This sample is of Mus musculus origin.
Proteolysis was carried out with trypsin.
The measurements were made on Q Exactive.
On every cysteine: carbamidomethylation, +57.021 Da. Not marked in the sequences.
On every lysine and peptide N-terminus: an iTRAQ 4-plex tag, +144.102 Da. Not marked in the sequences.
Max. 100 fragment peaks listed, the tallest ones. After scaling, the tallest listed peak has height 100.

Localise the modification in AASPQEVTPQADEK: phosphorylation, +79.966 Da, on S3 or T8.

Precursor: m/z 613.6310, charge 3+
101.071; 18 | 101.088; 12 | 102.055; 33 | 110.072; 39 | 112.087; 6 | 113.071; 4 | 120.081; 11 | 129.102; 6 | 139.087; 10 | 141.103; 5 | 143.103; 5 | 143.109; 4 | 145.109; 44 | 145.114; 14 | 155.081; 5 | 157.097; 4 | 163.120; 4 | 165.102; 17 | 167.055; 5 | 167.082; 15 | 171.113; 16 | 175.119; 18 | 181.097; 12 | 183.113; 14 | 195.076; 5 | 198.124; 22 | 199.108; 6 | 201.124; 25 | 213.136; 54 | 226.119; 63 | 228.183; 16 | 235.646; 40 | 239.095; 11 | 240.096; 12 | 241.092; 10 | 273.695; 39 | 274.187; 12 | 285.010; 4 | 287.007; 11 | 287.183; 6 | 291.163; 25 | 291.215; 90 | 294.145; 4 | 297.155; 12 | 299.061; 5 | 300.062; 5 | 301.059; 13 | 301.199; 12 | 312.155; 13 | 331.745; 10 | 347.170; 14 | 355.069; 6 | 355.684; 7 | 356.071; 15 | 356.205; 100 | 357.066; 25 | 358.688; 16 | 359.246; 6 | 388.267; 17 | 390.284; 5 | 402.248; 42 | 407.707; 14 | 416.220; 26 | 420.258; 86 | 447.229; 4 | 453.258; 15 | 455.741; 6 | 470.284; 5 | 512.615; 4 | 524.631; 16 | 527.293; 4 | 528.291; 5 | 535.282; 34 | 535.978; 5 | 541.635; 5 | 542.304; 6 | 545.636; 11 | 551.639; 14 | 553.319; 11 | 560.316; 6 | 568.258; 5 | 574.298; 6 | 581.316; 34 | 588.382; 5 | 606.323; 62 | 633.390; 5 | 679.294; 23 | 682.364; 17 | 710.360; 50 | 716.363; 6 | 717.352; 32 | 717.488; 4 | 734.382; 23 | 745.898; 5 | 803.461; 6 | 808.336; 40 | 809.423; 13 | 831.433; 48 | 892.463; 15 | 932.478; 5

The modification is on S3: AAS[Phospho]PQEVTPQADEK. Modification at S3 explains b5 at 679.294, b6 at 808.336 and y7 at 932.478; modification at T8 does not.

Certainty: very high, 99%
Matched peaks: 101.071: imm. Q, 102.055: imm. E, 145.109: intact tag, 171.113: internal-TP-CO, 181.097: internal-TP-H2O, 183.113: internal-VT-H2O, 198.124: internal-PQ-CO, 199.108: internal-TP, 201.124: internal-VT, 226.119: internal-PQ, 274.187: y1-NH3, 287.183: b2, 291.215: y1, 297.155: internal-PQA, 356.205: b3-H3PO4, 358.688: y5-H2O++, 402.248: y2-H2O, 407.707: y6-NH3++, 416.220: y6++, 420.258: y2, 453.258: b4-H3PO4, 535.282: y3, 581.316: b5-H3PO4, 606.323: y4, 679.294: b5, 710.360: b6-H3PO4, 716.363: y5-H2O, 717.352: y5-NH3, 734.382: y5, 808.336: b6, 809.423: b7-H3PO4, 831.433: y6, 932.478: y7